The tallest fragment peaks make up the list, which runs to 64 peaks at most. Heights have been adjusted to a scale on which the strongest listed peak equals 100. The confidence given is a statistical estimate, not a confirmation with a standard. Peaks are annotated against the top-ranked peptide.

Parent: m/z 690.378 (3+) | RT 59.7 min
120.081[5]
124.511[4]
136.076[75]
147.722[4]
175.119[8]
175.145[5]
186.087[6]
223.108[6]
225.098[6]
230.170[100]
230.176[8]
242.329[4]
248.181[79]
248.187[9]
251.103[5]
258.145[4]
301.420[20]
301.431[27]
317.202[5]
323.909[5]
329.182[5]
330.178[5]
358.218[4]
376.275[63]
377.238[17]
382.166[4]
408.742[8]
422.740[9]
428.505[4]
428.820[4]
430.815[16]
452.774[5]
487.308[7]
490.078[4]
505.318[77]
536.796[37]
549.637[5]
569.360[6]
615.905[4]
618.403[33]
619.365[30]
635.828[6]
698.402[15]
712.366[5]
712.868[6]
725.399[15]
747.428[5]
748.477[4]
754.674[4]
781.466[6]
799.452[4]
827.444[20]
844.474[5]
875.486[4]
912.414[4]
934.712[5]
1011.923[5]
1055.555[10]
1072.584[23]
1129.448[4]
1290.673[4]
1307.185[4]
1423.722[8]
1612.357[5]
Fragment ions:
- 376.275: y1
- 505.318: y2
- 618.403: y3
- 781.466: y4
- 317.202: b1
- 358.218: b4++
- 844.474: b5
- 422.740: b5++
- 1072.584: b7
- 536.796: b7++
- 487.308: y2-H2O
- 569.360: b3-NH3
- 698.402: b4-NH3
- 827.444: b5-NH3
- 1055.555: b7-NH3
- 635.828: b9-H2O++
- 223.108: int(SY-CO)
- 251.103: int(SY)
- 136.076: immonium Y
- 230.170: intact tag
Assignment: [TMT6plex]-SRLEELDESYIEK[TMT6plex] - firm, 99%
Modifications: a TMT 6/10/11-plex tag on the N-terminus and a TMT 6/10/11-plex tag on K13
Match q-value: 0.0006
Protein match: Exportin-6 (Xpo6, Q924Z6)
Neutral mass: 2068.112 Da
Residues whose order the peaks leave open: R2-E4, L6-D7, E8-S9

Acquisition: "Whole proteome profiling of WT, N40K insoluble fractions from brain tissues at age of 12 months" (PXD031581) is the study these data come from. The material is from Mus musculus. Recorded for this sample: run type: fraction series; material: hippocampus; time: 12 months of age; extract: RIPA-insoluble fraction (8 M urea, 2% SDS); tmt mix: wild type and N40K transgenic; fraction: 28. Peptides were generated by digestion with trypsin. Which instrument and fragmentation? Q Exactive HF and HCD.